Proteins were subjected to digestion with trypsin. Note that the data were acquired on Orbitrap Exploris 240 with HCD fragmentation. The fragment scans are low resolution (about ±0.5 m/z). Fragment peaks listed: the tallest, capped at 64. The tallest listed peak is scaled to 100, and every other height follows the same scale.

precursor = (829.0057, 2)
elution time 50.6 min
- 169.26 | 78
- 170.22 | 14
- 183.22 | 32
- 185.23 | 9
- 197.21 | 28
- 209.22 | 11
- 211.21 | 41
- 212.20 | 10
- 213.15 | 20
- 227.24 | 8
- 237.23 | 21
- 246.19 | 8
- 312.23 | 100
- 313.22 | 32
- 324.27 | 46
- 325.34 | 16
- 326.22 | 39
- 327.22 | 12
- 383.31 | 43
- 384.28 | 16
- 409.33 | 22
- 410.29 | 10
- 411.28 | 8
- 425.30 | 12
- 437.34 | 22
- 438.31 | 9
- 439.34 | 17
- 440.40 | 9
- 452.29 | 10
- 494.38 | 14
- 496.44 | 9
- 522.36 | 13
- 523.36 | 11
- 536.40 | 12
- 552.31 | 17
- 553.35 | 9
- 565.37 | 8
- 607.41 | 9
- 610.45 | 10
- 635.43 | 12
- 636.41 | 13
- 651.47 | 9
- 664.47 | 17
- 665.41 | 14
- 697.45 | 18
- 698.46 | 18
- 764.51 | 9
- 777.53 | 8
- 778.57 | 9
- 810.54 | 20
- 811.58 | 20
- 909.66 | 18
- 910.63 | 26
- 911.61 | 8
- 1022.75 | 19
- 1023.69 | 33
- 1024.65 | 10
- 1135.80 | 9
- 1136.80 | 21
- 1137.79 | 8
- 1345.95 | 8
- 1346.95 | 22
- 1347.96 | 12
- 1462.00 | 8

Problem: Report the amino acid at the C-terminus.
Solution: Lysine, symbol K.

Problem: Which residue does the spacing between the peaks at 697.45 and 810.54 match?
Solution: Subtraction gives 113.09, which matches the residue mass of leucine or isoleucine (L/I) (113.08).

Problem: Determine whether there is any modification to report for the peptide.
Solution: Negative.

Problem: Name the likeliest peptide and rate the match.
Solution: PVDPLLLVLSNIHVK (0.99)

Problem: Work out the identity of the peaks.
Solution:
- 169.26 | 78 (a2)
- 170.22 | 14 (n/a)
- 183.22 | 32 (n/a)
- 185.23 | 9 (n/a)
- 197.21 | 28 (b2)
- 209.22 | 11 (n/a)
- 211.21 | 41 (n/a)
- 212.20 | 10 (n/a)
- 213.15 | 20 (n/a)
- 227.24 | 8 (n/a)
- 237.23 | 21 (n/a)
- 246.19 | 8 (y2)
- 312.23 | 100 (b3)
- 313.22 | 32 (n/a)
- 324.27 | 46 (n/a)
- 325.34 | 16 (n/a)
- 326.22 | 39 (n/a)
- 327.22 | 12 (n/a)
- 383.31 | 43 (y3)
- 384.28 | 16 (y3 iso1)
- 409.33 | 22 (b4)
- 410.29 | 10 (n/a)
- 411.28 | 8 (n/a)
- 425.30 | 12 (n/a)
- 437.34 | 22 (n/a)
- 438.31 | 9 (n/a)
- 439.34 | 17 (n/a)
- 440.40 | 9 (n/a)
- 452.29 | 10 (n/a)
- 494.38 | 14 (a5)
- 496.44 | 9 (y4)
- 522.36 | 13 (b5)
- 523.36 | 11 (n/a)
- 536.40 | 12 (n/a)
- 552.31 | 17 (n/a)
- 553.35 | 9 (n/a)
- 565.37 | 8 (n/a)
- 607.41 | 9 (a6)
- 610.45 | 10 (y5)
- 635.43 | 12 (b6)
- 636.41 | 13 (n/a)
- 651.47 | 9 (n/a)
- 664.47 | 17 (n/a)
- 665.41 | 14 (n/a)
- 697.45 | 18 (y6)
- 698.46 | 18 (n/a)
- 764.51 | 9 (n/a)
- 777.53 | 8 (n/a)
- 778.57 | 9 (n/a)
- 810.54 | 20 (y7)
- 811.58 | 20 (n/a)
- 909.66 | 18 (y8)
- 910.63 | 26 (n/a)
- 911.61 | 8 (n/a)
- 1022.75 | 19 (y9)
- 1023.69 | 33 (n/a)
- 1024.65 | 10 (n/a)
- 1135.80 | 9 (y10)
- 1136.80 | 21 (n/a)
- 1137.79 | 8 (n/a)
- 1345.95 | 8 (y12)
- 1346.95 | 22 (n/a)
- 1347.96 | 12 (n/a)
- 1462.00 | 8 (n/a)

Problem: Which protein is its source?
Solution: Hexamerin 70b (Hex70b, Q6J4Q1), residues 653 to 667.

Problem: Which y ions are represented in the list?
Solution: y2, y3, y4, y5, y6, y7, y8, y9, y10 and y12.

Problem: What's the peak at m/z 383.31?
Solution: The peak at m/z 383.31 belongs to y3, i.e. the last 3 residues (HVK), charge 1+.